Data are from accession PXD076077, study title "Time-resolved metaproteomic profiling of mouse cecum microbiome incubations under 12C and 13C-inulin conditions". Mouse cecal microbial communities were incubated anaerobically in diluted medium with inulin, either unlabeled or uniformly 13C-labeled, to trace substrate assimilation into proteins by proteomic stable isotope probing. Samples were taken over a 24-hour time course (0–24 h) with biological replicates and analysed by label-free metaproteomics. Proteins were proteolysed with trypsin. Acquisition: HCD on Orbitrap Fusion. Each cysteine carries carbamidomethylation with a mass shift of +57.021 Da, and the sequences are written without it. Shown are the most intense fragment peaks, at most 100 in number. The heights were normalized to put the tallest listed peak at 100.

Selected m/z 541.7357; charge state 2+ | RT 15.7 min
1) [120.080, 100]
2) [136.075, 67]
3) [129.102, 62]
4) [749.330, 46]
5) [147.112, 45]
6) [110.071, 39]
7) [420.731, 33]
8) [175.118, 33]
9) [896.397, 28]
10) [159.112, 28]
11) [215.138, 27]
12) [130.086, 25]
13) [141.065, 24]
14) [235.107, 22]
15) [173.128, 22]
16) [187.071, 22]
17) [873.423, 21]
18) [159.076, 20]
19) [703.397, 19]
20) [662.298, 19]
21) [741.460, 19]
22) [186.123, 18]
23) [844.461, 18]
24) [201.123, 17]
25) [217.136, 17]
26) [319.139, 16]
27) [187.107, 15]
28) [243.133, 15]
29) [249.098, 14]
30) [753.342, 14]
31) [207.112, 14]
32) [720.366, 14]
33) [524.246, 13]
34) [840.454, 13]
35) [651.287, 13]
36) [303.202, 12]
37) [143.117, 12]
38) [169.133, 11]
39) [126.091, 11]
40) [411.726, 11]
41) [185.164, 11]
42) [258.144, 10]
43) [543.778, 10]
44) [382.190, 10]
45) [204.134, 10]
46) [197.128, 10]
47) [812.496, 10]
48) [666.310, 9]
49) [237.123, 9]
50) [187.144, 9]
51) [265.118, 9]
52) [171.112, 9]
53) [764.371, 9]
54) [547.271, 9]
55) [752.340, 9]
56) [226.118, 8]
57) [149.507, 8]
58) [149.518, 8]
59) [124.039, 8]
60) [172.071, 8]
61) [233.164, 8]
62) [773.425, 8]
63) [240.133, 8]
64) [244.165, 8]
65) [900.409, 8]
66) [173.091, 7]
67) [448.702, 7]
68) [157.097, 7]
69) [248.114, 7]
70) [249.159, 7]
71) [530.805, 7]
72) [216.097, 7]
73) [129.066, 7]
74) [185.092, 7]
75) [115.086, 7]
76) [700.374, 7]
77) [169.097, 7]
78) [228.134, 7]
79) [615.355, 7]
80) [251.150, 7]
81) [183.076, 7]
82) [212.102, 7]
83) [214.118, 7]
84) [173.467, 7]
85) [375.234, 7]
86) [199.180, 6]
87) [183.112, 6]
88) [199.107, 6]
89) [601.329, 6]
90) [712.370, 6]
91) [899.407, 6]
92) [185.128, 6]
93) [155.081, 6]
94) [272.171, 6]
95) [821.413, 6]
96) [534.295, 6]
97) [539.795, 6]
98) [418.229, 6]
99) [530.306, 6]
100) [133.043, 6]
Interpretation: ADFSDEDGVK
Certainty: confident, 99%
Molecular formula: C45H67N11O20
Calculated monoisotopic mass: 1081.4564 Da
Precursor mass error: +0.4 ppm
Explained intensity: 28%
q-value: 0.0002
Neutral mass: 1081.457 Da
Order taken from the database: A1-D2, G8-V9
Identified fragments: 120.080 -> immonium F, 129.102 -> y1-H2O, 749.330 -> y7, 147.112 -> y1, 896.397 -> y8, 130.086 -> y1-NH3, 187.071 -> b2, 159.076 -> a2, 662.298 -> y6, 303.202 -> y3, 547.271 -> y5, 448.702 -> y8++, 418.229 -> y4